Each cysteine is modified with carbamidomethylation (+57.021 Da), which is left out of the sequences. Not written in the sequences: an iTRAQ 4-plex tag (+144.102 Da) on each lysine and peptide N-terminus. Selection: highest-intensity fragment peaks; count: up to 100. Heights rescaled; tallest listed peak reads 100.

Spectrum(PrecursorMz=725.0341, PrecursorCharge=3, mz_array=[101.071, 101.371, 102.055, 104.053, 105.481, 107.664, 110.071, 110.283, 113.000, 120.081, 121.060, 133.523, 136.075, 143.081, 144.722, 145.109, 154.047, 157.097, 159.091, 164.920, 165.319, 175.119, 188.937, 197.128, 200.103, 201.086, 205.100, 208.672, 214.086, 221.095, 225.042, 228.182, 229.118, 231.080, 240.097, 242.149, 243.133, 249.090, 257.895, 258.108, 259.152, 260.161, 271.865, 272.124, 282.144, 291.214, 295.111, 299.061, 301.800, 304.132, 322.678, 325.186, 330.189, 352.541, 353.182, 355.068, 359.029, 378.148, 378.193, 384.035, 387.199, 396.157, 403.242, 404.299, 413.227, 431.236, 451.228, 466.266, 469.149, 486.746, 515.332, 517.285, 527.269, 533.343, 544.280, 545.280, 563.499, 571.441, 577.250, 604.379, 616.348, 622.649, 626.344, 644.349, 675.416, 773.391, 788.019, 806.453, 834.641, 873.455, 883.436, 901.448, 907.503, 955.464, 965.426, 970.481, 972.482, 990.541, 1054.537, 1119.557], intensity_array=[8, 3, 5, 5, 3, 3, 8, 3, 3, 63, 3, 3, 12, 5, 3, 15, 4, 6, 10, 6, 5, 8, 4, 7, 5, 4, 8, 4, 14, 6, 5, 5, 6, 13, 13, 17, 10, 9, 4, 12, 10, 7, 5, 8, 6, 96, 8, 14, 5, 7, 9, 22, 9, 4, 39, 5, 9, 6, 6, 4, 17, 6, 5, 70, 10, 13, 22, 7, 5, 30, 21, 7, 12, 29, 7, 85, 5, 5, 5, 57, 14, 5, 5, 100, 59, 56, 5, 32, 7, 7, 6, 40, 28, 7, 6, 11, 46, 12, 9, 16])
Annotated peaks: 101.071 = imm Q | 102.055 = imm E | 104.053 = imm M | 120.081 = imm F | 143.081 = int AA | 145.109 = tag ion | 200.103 = int QA | 201.086 = int AE | 221.095 = int M[+15.9949]T-CO | 229.118 = int VE | 231.080 = int M[+15.9949]T-H2O | 240.097 = int EQ-H2O | 243.133 = int EI | 249.090 = int M[+15.9949]T | 258.108 = int EQ | 259.152 = b1 | 272.124 = int AAE | 291.214 = y1 | 295.111 = int FM[+15.9949] | 304.132 = int TMA | 330.189 = b2 | 378.148 = int FM[+15.9949]T-H2O | 396.157 = int FM[+15.9949]T | 403.242 = a3 | 404.299 = y2 | 413.227 = b3-H2O | 431.236 = b3 | 515.332 = y3-H2O | 517.285 = a4 | 527.269 = b4-H2O | 533.343 = y3 | 545.280 = b4 | 604.379 = y4 | 644.349 = b5 | 675.416 = y5 | 773.391 = b6 | 806.453 = y6 | 873.455 = a7 | 883.436 = b7-H2O | 901.448 = b7 | 907.503 = y7 | 955.464 = b8-NH3 | 972.482 = b8 | 990.541 = y8-CH4SO | 1054.537 = y8 | 1119.557 = b9
Peptide: NATNVEQAFM[+15.9949]TMAAEIK [secure]
Theoretical neutral mass: 2172.0799 Da; Protein: Ras-related protein Rab-1B (Rab1b, Q9D1G1); Position in protein: 154-170; Order taken from the database: none

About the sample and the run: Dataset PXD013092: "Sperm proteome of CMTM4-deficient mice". The sample originates from Mus musculus. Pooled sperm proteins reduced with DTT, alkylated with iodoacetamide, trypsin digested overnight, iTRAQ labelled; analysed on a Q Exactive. Experimental condition: material: sperm; itraq mix: Cmtm4 knockout and wild type. The protease here was trypsin. Spectra were acquired on Q Exactive.